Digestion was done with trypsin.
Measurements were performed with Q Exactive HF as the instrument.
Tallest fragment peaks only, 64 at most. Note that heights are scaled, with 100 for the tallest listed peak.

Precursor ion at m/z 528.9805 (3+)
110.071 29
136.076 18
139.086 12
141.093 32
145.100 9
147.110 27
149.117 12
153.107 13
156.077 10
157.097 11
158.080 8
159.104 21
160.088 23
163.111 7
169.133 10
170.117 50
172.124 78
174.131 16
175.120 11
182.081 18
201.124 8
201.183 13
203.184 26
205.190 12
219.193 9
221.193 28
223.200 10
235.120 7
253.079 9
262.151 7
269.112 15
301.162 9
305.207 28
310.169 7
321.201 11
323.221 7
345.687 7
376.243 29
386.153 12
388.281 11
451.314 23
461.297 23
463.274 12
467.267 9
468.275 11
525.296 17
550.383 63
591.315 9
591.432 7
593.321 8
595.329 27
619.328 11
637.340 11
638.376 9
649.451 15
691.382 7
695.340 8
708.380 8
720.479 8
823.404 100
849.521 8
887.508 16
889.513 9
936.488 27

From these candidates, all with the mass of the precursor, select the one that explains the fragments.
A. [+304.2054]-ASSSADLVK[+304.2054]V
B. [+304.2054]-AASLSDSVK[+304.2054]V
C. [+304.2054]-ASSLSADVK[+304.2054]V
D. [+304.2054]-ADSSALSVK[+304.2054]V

A, peptide [+304.2054]-ASSSADLVK[+304.2054]V. Tally of matched b and y ions: 8 for A, 4 for B, 5 for C and 4 for D.

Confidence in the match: 99%
Explained peaks:
550.38 → y_2
649.45 → y_3
376.24 → b_1
463.27 → b_2
637.34 → b_4
708.38 → b_5
823.40 → b_6
936.49 → b_7
619.33 → b_4-H2O